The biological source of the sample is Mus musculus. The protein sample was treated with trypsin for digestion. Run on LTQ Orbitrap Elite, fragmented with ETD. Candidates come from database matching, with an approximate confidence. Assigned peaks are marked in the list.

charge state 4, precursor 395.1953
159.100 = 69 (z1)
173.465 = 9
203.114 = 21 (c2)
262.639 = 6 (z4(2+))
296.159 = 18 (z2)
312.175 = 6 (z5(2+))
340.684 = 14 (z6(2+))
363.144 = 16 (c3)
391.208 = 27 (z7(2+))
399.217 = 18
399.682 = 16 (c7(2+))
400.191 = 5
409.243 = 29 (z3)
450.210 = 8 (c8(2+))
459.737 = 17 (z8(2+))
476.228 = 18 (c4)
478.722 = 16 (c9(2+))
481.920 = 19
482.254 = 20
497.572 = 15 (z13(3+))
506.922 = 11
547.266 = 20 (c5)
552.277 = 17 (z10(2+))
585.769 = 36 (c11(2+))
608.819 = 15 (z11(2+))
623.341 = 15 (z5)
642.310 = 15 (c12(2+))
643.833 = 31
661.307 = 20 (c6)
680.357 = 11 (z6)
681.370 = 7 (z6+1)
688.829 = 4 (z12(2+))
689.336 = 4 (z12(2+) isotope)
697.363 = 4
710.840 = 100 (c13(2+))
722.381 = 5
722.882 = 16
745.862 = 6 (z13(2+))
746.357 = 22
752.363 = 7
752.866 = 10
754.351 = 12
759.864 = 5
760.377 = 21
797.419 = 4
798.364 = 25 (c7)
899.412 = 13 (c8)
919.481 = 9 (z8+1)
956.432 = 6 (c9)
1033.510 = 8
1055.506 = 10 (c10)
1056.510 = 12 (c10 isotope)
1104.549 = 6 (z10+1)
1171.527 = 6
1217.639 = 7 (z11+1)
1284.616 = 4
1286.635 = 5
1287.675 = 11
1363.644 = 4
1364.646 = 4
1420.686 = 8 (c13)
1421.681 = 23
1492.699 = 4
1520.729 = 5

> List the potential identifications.
ANC(+57.02)IANHTGVDIHR
Posterior probability: 99%